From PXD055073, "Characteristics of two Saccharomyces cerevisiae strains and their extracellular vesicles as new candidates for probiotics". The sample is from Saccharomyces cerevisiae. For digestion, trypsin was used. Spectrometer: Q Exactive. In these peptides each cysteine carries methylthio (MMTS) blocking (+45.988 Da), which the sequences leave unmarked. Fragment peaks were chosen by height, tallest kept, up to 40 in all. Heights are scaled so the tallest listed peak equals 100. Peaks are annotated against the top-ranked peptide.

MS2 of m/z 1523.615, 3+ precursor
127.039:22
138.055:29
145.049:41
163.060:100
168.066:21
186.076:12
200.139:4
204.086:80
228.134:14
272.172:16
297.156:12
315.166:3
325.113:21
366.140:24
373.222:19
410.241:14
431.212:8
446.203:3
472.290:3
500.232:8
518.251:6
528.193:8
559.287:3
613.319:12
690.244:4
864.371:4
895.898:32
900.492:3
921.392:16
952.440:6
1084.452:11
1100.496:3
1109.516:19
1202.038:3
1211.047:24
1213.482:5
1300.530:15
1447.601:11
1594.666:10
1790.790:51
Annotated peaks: none made
Suggested sequence: unidentified
Measured neutral mass: 4567.823 Da